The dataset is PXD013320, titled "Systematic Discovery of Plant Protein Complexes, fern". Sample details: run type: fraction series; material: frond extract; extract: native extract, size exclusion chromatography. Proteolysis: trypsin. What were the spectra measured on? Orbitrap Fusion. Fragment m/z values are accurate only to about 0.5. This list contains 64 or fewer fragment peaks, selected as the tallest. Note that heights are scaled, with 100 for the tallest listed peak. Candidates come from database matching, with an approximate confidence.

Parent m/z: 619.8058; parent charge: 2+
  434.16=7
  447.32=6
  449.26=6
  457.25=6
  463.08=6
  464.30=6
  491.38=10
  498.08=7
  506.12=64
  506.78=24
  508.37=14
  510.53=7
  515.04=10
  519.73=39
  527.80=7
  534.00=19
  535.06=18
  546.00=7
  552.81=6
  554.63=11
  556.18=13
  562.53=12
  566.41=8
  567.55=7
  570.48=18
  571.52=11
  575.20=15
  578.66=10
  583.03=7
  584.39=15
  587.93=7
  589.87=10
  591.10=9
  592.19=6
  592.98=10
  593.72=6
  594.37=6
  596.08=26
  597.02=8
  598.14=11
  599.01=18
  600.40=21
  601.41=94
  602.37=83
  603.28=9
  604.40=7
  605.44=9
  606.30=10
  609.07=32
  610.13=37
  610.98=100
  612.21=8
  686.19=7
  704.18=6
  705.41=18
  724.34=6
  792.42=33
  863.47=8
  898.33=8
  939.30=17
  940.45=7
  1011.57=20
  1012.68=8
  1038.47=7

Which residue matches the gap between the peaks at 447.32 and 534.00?
The distance between the peaks is 86.68, which fits the residue mass of serine (S), 87.03.

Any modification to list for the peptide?
Yes. Modification list: oxidation on M4.

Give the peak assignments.
y4 = 434.16 | b4 = 447.32 | a5 = 506.12 | y10++ = 519.73 | b5 = 534.00 | p-H2O++ = 610.98 | b7-H2O = 686.19 | b7 = 704.18 | y7 = 705.41 | y8 = 792.42 | y9 = 939.30 | y9 isotope = 940.45 | y10 = 1038.47

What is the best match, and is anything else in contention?
VTVM[+15.9949]SGLTGSDR - very strong

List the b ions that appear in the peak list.
b4, b5 and b7.

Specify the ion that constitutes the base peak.
Assignment for m/z 610.98: p-H2O++, i.e. the whole peptide after loss of water.

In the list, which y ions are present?
y4, y7, y8, y9 and y10.